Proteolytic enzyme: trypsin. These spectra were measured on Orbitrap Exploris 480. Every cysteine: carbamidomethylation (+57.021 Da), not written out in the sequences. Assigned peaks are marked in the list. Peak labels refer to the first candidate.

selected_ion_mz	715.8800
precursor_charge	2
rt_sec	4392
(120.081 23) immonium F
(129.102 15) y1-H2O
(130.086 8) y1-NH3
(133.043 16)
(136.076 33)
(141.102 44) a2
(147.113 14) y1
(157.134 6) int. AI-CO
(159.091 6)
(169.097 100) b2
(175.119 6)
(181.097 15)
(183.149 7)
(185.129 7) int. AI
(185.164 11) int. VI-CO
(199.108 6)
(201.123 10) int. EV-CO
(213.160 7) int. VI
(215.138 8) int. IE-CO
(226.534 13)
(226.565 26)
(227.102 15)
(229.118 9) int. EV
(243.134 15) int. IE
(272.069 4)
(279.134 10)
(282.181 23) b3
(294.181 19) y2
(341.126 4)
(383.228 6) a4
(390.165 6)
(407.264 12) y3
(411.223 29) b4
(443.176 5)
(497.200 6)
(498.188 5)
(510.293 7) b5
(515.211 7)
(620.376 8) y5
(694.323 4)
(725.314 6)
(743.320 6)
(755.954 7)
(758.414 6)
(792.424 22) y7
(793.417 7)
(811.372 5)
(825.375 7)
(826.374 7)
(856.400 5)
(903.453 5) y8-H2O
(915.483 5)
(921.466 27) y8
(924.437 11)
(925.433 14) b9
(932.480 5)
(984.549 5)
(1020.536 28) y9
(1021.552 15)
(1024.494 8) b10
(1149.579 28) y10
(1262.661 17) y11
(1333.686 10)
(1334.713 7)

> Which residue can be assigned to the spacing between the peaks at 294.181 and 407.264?
The difference is 113.083, which corresponds to leucine or isoleucine (L/I), residue mass 113.084.

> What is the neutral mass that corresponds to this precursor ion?
From (m/z − 1.00728) × 2 we get 1429.745 Da.

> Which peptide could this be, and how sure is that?
PAIEVEGDNVIFK
Estimated confidence: firm
Alternatives: none in contention